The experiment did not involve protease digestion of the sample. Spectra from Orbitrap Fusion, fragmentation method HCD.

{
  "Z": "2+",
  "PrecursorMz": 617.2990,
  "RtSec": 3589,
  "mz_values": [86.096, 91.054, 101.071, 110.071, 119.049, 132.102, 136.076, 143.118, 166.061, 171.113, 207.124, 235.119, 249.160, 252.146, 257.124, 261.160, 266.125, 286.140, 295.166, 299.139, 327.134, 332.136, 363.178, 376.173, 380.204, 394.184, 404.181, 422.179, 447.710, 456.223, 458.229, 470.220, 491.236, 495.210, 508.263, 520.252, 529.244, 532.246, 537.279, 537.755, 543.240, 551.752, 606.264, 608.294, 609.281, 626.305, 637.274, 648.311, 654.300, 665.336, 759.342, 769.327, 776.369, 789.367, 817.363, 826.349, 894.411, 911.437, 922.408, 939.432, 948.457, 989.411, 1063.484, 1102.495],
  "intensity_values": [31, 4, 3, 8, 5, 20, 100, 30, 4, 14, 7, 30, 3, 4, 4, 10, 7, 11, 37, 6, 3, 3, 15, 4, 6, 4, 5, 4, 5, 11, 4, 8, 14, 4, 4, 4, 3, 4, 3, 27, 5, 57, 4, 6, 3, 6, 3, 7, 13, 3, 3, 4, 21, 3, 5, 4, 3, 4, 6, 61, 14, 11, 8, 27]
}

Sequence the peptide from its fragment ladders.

The precursor, m/z 617.2990 with charge state 2+, has neutral mass 1232.583 Da.

The y series goes from the C-terminus, and its starting value is water plus a proton (19.018):
y1 132.102: +113.084 = L/I
y2 295.166: +163.064 = Y
y3 458.229: +163.063 = Y
y ion 948.457: +490.228 = a gap, left open
y ion 1063.484: +115.027 = D
The last y ion falls 170.11 short of MH+, which corresponds to perhaps A + V, or G + L/I (order unknown)

b fragments, read from the N-terminus, starting with one proton (1.007):
b2 171.113: +170.106 = perhaps A + V, or G + L/I (order unknown)
b3 286.140: +115.027 = D
b5 520.252: +234.112 = perhaps A + Y, or F + S, or H + P (order unknown)
b6 648.311: +128.059 = Q
b7 776.369: +128.058 = Q
b8 939.432: +163.063 = Y
b9 1102.495: +163.063 = Y
Remaining mass between the last b ion and MH+ - H2O: 113.09 = L/I

The steps fix (170.106 Da)D(234.112 Da)QQYYL, where a mass stands for residues that they leave open. Leu and Ile weigh the same, so both are written L.

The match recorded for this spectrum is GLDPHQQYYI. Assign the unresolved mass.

170.106 = GL (calculated 170.106)
234.112 = PH (calculated 234.112)
Total: 1232.583 Da calculated, 1232.583 Da from the precursor.

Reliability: 99%
Matched peaks:
- y1, 132.102
- y2, 295.166
- y3, 458.229
- y7, 948.457
- y8, 1063.484
- y8++, 532.246
- b2, 171.113
- b3, 286.140
- b5, 520.252
- b6, 648.311
- b7, 776.369
- b8, 939.432
- b8++, 470.220
- b9, 1102.495
- b9++, 551.752
- b7-NH3, 759.342
- b8-NH3, 922.408
- b9-NH3++, 543.240
- a2, 143.118
- a8, 911.437
- prec-H2O++, 608.294
- internal PH-CO, 207.124
- internal PH, 235.119
- internal QQ, 257.124
- internal HQ, 266.125
- internal YY-CO, 299.139
- internal YY, 327.134
- internal PHQ, 363.178
- internal HQQ, 394.184
- internal PHQQ, 491.236
- internal PHQQY, 654.300
- internal PHQQYY, 817.363
- L/I immonium, 86.096
- Q immonium, 101.071
- H immonium, 110.071
- Y immonium, 136.076